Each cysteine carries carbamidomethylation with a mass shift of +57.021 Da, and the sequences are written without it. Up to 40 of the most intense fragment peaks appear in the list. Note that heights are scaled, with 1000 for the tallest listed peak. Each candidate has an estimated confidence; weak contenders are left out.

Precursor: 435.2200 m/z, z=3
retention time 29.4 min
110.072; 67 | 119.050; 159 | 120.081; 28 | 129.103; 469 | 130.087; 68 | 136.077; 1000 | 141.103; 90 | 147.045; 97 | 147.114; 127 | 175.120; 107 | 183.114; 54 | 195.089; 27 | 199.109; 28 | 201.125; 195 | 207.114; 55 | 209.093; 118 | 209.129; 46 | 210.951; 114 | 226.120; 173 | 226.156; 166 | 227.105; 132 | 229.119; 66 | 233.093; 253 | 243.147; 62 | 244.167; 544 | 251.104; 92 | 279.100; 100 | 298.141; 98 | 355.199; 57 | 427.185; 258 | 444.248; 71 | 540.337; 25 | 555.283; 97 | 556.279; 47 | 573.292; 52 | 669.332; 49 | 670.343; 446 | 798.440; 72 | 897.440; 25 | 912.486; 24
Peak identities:
147.114  y1+ +K
244.167  y2+ +P
444.248  y4+ +AE
573.292  y5+ +E
670.343  y6+ +P
798.440  y7+ +K
912.486  y8+ +N
279.100  b2+ +YD
129.103  y1-H2O+
130.087  y1-NH3+
226.156  y2-H2O+
355.199  y3-H2O+
555.283  y5-H2O+
251.104  a2+
199.109  int PE-CO
201.125  int DL-CO
209.093  int PE-H2O
227.105  int PE
229.119  int DL
243.147  int NK
298.141  int PEA
427.185  int PEAE
136.077  immonium Y
Matches:
* YDLNKPEAEPK (0.90)
Molecular formula: C58H90N14O20; Backbone bonds with an ion: 8 of 10; Neutral mass: 1302.638 Da; Order taken from the database: Y1-D2, A8-E9

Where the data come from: Material from Homo sapiens was analysed. Fragmented using HCD.